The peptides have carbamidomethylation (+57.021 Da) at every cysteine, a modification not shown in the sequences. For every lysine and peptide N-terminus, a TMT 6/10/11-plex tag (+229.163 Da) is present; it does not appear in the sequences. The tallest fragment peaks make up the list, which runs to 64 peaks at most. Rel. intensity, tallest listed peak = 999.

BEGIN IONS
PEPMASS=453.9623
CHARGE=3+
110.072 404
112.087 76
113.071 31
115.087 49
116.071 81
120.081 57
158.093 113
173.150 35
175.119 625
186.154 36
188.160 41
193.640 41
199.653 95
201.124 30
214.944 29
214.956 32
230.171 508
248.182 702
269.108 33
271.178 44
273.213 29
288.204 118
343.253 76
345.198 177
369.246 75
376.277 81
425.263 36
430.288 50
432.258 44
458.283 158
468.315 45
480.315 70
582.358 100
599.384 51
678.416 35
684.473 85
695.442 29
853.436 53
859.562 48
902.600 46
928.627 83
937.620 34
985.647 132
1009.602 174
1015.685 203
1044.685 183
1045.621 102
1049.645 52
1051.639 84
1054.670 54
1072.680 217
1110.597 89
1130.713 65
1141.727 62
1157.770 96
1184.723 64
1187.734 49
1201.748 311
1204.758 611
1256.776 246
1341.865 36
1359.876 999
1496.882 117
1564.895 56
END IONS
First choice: DILKGSLR - near certain, 99%
Modified residues: only the fixed ones; Molecular formula: C55[13C]8H112N14[15N]2O16; Mass error: -0.0 ppm; Explained intensity: 45%; Backbone bonds with an ion: 6 of 7; Measured neutral mass: 1358.865 Da
Explained peaks: 112.087 (Imm-R-NH3) | 158.093 (y1-NH3+) | 175.119 (y1+) | 230.171 (tag ion) | 271.178 (y2-NH3+) | 288.204 (y2+) | 345.198 (b1+) | 430.288 (a2+) | 432.258 (y4+) | 458.283 (b2+) | 902.600 (y6+) | 928.627 (b4+) | 985.647 (b5+) | 1015.685 (y7+) | 1044.685 (a6+) | 1054.670 (b6-H2O+) | 1072.680 (b6+) | 1359.876 (p+)

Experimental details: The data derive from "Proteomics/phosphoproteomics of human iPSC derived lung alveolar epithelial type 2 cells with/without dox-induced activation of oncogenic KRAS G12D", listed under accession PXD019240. Sample origin: Homo sapiens. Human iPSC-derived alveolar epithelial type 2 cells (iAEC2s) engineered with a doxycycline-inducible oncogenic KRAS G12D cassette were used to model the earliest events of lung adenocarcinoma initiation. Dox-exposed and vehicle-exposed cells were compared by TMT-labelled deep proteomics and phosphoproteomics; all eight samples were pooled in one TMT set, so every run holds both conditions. Recorded for this sample: strain: iPSC line with NKX2-1 GFP and SFTPC tdTomato reporters; material: iPSC-derived alveolar epithelial type 2 cells; genotype: doxycycline-inducible KRAS G12D in AAVS1; extract: whole proteome; tmt mix: doxycycline vs vehicle. Protease for the digest: trypsin. Which instrument? Q Exactive HF-X. These are deconvoluted peaks, so an ion of higher charge, the precursor included, can appear at its 1+ m/z.